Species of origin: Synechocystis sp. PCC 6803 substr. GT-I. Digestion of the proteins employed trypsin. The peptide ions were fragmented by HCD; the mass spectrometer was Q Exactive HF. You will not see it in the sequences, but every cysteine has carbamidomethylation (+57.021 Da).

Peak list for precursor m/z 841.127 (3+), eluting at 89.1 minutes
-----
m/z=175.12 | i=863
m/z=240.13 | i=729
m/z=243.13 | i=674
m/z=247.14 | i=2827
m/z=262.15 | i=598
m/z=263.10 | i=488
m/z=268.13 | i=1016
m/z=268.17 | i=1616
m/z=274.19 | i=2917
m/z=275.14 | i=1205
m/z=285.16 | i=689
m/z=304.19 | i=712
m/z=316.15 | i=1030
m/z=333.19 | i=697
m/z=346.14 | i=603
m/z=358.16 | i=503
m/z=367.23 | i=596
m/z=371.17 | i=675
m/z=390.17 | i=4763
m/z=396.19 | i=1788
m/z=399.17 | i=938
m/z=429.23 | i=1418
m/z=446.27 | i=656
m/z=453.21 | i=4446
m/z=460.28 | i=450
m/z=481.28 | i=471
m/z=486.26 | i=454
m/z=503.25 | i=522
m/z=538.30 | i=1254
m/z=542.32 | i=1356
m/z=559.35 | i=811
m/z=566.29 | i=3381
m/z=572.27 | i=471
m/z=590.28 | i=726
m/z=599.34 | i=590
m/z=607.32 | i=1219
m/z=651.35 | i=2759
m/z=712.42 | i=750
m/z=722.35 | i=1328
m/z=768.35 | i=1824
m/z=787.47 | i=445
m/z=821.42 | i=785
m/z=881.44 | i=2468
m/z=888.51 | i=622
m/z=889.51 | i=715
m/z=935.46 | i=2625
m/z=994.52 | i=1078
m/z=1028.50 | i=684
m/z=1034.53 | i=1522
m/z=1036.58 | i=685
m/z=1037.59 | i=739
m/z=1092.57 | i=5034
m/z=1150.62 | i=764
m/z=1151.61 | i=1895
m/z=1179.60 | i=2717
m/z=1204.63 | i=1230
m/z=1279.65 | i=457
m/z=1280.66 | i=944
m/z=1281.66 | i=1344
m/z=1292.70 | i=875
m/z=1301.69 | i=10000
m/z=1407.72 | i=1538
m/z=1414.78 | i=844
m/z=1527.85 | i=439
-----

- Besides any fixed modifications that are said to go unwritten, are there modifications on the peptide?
  Affirmative: cyclisation to pyroglutamate on the N-terminus.

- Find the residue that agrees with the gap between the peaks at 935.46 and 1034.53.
  The difference is 99.07, which corresponds to valine (V), residue mass 99.07.

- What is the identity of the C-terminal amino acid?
  R, that is, arginine.

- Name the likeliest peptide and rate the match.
  (-17.03)-QGVQGISDIIIIPGLVNVDFADVR, 0.99

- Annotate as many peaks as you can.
  175.12 y1
274.19 y2
607.32 y5
722.35 y6
821.42 y7
935.46 y8
1034.53 y9
1204.63 y11
1301.69 y12
651.35 y12^2+
1414.78 y13
1527.85 y14
268.13 b3
396.19 b4
453.21 b5
566.29 b6
768.35 b8
881.44 b9
994.52 b10
240.13 a3
538.30 a6
263.10 int DF
268.17 int IPG
285.16 int GVQ
316.15 int ISD
367.23 int PGLV
429.23 int ISDI
481.28 int PGLVN